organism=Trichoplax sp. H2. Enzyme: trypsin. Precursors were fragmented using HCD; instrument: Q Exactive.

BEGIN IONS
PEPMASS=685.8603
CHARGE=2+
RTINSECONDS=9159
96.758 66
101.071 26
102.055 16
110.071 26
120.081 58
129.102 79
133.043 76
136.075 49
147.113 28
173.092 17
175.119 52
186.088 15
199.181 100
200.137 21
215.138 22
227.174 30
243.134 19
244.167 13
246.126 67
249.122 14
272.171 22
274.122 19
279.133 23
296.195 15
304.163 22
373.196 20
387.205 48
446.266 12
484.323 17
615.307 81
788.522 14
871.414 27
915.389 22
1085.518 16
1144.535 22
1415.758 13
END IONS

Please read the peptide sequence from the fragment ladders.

Converting the precursor at m/z 685.8603 (2+) to neutral mass gives 1369.706 Da.

Take water plus a proton (19.018) as the start and read the y series from the C-terminus:
y1 175.119: +156.101 = R
y2 304.163: +129.044 = E
y(n) 615.307: +311.144 = residues not identified by this step
y(n) 871.414: +256.107 = possibly Q + Q
y(n) 1144.535: +273.121 = a gap (could be C(+57.02) + L/I, or S + W, in either order)
Gap from the last y ion to MH+: 226.18 = possibly L/I + L/I

b series, read from the N-terminus, starting from a proton (1.007):
b2 227.174: +226.167 = possibly L/I + L/I
b3 387.205: +160.031 = C(+57.02)

From b 387.205, y 871.414 and the neutral mass: 113.10 = L/I

Together the steps give <226.167>C(cam)L<256.107><311.144>ER, with each open stretch written as its mass. Mass does not tell L from I, so L stands for either.

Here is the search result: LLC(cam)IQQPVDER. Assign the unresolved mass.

LL accounts for the 226.167 gap (calc. 226.168).
QQ accounts for the 256.107 gap (calc. 256.117).
PVD accounts for the 311.144 gap (calc. 311.148).
Calculated mass 1369.702 Da; observed 1369.706 Da.

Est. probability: 99%
Matched peaks:
101.071: imm(Q)
102.055: imm(E)
133.043: imm(C(cam))
175.119: y1
199.181: a2
227.174: b2
304.163: y2
387.205: b3
615.307: y5
871.414: y7
1144.535: y9